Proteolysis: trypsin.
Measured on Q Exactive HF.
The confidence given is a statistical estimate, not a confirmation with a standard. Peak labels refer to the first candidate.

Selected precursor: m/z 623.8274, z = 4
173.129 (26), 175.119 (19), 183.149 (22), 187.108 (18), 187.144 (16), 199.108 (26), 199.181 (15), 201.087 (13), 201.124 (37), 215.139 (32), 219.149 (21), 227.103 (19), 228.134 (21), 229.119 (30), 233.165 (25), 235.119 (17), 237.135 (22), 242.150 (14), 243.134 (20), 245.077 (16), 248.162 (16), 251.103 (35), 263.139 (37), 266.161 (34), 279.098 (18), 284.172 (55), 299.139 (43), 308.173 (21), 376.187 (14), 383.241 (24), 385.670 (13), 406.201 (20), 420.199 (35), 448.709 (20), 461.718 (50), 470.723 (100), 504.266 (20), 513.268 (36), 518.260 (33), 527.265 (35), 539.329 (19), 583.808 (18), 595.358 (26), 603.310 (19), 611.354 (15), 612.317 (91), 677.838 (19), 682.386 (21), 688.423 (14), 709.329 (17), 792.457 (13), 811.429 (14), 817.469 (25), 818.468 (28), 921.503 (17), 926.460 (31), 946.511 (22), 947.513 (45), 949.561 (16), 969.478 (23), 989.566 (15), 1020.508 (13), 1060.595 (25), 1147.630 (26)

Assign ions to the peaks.
284.17	y2 +HK
383.24	y3 +V
611.35	y5 +EV
682.39	y6 +A
228.13	y6+++
811.43	y7 +E
926.46	y8 +D
308.17	b3 +VAH
420.20	b8++
470.72	b9++ +T
527.27	b10++ +I
583.81	b11++ +I
612.32	b12++ +G
677.84	b13++ +M
266.16	y2-H2O
461.72	b9-H2O++
518.26	b10-H2O++
603.31	b12-H2O++

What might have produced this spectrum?
VAHHEAGHTIIGMVLDEAEVVHK
Conf.: strong
Also possible: -

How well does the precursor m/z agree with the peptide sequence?
With a calculated m/z of 623.8233, the error comes to +6.5 ppm.

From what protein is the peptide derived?
ATP-dependent zinc metalloprotease FtsH (ftsH, A0A0E7WS66), residues 424 to 446; the same sequence is also encoded elsewhere (other genes: 1).